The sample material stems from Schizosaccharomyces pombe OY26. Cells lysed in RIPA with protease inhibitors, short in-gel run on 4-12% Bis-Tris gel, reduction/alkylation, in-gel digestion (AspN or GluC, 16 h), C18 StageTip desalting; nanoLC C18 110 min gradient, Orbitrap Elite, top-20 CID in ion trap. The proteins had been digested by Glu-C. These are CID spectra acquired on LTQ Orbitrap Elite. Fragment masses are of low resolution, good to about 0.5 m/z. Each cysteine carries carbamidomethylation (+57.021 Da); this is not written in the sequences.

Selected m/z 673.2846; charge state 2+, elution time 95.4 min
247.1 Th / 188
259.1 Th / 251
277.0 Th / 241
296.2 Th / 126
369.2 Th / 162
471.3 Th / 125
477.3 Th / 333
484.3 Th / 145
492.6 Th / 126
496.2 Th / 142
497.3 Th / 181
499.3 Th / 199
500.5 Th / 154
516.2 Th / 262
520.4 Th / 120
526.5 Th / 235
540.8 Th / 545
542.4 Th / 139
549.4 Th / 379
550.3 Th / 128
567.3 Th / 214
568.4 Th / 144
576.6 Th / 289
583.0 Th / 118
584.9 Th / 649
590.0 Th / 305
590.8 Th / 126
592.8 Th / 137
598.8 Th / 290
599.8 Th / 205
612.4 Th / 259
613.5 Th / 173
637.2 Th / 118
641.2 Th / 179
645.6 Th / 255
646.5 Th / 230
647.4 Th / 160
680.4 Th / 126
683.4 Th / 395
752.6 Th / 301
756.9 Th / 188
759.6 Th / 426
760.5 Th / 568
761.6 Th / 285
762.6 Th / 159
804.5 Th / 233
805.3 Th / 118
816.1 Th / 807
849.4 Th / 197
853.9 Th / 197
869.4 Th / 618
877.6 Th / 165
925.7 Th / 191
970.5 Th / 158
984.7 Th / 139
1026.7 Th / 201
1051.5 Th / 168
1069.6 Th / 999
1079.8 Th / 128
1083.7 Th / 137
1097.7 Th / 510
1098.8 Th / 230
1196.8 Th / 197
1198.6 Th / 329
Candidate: M[Oxidation]SYVGEWTVEE
Confidence: very high
Next best: none in contention
Modifications: oxidation on M1
Molecular formula: C59H84N12O22S
Precursor mass error: +0.2 ppm
Protein match: Calnexin homolog (cal1, P36581)
Location: 69-79
Residues whose order the peaks leave open: S2-V4, G5-E6
Annotated peaks:
247.1 Th / 188 ?
259.1 Th / 251 ?
277.0 Th / 241 ?
296.2 Th / 126 ?
369.2 Th / 162 ?
471.3 Th / 125 ?
477.3 Th / 333 y_4
484.3 Th / 145 ?
492.6 Th / 126 ?
496.2 Th / 142 ?
497.3 Th / 181 b_4
499.3 Th / 199 ?
500.5 Th / 154 ?
516.2 Th / 262 ?
520.4 Th / 120 ?
526.5 Th / 235 ?
540.8 Th / 545 ?
542.4 Th / 139 ?
549.4 Th / 379 ?
550.3 Th / 128 ?
567.3 Th / 214 ?
568.4 Th / 144 ?
576.6 Th / 289 ?
583.0 Th / 118 ?
584.9 Th / 649 ?
590.0 Th / 305 ?
590.8 Th / 126 ?
592.8 Th / 137 ?
598.8 Th / 290 ?
599.8 Th / 205 ?
612.4 Th / 259 ?
613.5 Th / 173 ?
637.2 Th / 118 ?
641.2 Th / 179 ?
645.6 Th / 255 ?
646.5 Th / 230 ?
647.4 Th / 160 ?
680.4 Th / 126 ?
683.4 Th / 395 b_6
752.6 Th / 301 ?
756.9 Th / 188 ?
759.6 Th / 426 ?
760.5 Th / 568 ?
761.6 Th / 285 ?
762.6 Th / 159 ?
804.5 Th / 233 ?
805.3 Th / 118 ?
816.1 Th / 807 ?
849.4 Th / 197 y_7
853.9 Th / 197 ?
869.4 Th / 618 b_7
877.6 Th / 165 ?
925.7 Th / 191 ?
970.5 Th / 158 b_8
984.7 Th / 139 ?
1026.7 Th / 201 ?
1051.5 Th / 168 b_9-H2O
1069.6 Th / 999 b_9
1079.8 Th / 128 ?
1083.7 Th / 137 ?
1097.7 Th / 510 ?
1098.8 Th / 230 ?
1196.8 Th / 197 ?
1198.6 Th / 329 y_10